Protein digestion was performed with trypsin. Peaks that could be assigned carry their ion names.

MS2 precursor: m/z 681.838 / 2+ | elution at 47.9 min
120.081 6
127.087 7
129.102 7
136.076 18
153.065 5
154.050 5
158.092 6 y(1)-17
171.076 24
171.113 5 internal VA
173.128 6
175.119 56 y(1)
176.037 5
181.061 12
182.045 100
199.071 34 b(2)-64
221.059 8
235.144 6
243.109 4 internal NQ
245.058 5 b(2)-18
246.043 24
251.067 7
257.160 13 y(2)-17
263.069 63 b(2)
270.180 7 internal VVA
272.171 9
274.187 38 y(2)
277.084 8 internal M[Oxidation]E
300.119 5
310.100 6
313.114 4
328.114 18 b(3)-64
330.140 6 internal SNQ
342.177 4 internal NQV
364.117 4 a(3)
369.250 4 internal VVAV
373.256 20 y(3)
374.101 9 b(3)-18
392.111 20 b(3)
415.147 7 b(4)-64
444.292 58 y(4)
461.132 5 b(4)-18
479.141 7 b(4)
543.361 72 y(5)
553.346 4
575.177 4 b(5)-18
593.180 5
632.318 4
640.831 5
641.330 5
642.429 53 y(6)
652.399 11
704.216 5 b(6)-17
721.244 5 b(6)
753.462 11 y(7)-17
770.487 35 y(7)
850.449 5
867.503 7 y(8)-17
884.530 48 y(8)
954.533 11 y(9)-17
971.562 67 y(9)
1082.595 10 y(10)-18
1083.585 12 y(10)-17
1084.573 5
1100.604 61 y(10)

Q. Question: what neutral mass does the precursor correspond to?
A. 1361.661 Da [(m/z − 1.00728) × 2].

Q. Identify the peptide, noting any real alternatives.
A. {"DM[Oxidation]ESNQVVAVVR": 0.99}

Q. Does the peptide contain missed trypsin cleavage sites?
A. Missed cleavages: none.

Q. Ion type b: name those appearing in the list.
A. b2, b3, b4 and b6.

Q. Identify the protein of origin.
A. Bifunctional aminoacyl-tRNA synthetase (PTSG_05484, F2UBC5, Salpingoeca rosetta), residues 1349 to 1360.

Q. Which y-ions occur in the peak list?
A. y1, y2, y3, y4, y5, y6, y7, y8, y9 and y10.